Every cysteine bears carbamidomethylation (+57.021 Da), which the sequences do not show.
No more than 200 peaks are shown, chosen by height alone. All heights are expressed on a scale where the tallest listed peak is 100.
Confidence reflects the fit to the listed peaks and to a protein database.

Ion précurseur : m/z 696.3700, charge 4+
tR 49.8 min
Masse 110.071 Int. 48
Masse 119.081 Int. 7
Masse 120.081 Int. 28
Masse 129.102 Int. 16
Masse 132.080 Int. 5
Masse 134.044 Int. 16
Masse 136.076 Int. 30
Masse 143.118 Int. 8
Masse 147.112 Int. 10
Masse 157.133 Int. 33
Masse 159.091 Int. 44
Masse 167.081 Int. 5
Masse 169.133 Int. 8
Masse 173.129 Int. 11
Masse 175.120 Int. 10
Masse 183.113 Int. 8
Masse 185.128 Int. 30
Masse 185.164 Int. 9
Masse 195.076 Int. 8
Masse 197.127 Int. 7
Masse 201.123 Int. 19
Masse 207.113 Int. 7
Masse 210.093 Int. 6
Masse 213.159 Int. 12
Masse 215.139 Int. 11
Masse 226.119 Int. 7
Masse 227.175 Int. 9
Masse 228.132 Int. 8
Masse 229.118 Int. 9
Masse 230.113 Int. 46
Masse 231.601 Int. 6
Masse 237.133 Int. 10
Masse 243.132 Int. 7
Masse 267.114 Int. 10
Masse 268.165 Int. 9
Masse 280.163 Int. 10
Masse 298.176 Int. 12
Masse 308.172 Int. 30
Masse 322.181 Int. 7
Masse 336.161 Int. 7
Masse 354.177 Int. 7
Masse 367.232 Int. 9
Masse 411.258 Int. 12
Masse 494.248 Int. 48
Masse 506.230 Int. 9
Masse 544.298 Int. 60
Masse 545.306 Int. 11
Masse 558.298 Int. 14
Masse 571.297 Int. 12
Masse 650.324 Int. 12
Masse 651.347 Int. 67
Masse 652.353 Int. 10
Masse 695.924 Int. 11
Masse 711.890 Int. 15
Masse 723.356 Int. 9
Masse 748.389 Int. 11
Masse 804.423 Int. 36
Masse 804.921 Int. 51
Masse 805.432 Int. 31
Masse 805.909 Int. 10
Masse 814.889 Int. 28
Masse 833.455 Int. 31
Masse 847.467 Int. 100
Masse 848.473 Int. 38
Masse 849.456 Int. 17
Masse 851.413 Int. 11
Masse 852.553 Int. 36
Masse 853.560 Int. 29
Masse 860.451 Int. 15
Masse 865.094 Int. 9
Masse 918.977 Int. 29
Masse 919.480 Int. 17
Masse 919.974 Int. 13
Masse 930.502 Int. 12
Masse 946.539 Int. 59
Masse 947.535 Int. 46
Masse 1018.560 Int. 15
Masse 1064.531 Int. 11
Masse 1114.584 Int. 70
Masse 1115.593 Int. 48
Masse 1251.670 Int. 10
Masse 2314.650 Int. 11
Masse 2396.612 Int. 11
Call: LATVHEPVVTQWAVHPPAPAHPSLLD (confidence 90%)
Elemental formula: C129H196N34O35
Calculated mass: 2781.4602 Da
Precursor error: -3.4 ppm
Intensity explained: 66%
Source protein: IQ domain-containing protein N (IQCN, Q9H0B3)
Position in protein: 20-45
Organism: Homo sapiens
Order not fixed by the main ion series: L1-A2, T3-E6, T10-Q11, W12-V14, P16-A18, P19-H21, P22-L25
Peak annotations: Imm-H 110.071 | y1 134.044 | a2 157.133 | Imm-W 159.091 | int PV-CO 169.133 | int TV-CO 173.129 | int TV-H2O 183.113 | b2 185.128 | int PV 197.127 | int TV 201.123 | int LL 227.175 | y2-H2O 229.118 | int TQ 230.113 | int VH 237.133 | b3-H2O 268.165 | int PSL 298.176 | int AVH 308.172 | b4-H2O 367.232 | int PSLL 411.258 | int WAVH 494.248 | y5 544.298 | y5 iso1 545.306 | int PPAPAH 571.297 | b6 651.347 | b6 iso1 652.353 | b7 748.389 | y15++ 804.423 | y15++ iso1 804.921 | b8 847.467 | b8 iso1 848.473 | y8 849.456 | y17++ 918.977 | y17++ iso1 919.480 | y17++ iso2 919.974 | b9 946.539 | b9 iso1 947.535 | y11 1114.584 | y11 iso1 1115.593 | y12 1251.670

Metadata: Sample species: Homo sapiens. The method of fragmentation was HCD.